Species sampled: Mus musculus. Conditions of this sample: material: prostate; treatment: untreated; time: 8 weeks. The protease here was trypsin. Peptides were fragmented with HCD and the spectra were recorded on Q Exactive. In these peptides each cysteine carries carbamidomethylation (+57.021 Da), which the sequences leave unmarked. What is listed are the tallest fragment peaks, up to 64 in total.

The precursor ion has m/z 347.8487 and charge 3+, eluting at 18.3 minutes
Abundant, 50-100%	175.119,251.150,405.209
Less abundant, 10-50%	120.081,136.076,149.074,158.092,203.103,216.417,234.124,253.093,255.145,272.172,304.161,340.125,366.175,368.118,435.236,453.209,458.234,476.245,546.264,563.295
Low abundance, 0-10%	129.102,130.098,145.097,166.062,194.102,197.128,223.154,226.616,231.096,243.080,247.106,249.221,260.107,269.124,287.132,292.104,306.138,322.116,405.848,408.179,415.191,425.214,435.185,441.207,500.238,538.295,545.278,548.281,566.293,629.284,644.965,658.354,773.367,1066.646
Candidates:
1) LHDSLATER	secure
Modified residues: none
Elemental formula: C43H72N14O16
Backbone bonds with an ion: 7 of 8
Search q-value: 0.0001
Protein: Signal peptidase complex subunit 2 (Spcs2, Q9CYN2)
Protein positions: 215-223
Observed mass: 1040.524 Da
Peak identities:
175.12	y1
304.16	y2
405.21	y3
476.25	y4
251.15	b2
366.18	b3
453.21	b4
566.29	b5
158.09	y1-NH3
287.13	y2-NH3
194.10	y3-H2O++
458.23	y4-H2O
658.35	y6-H2O
548.28	b5-H2O
223.15	a2
425.21	a4
538.30	a5
203.10	int(TE-CO)
231.10	int(TE)
253.09	int(HD)
322.12	int(HDS-H2O)
340.13	int(HDS)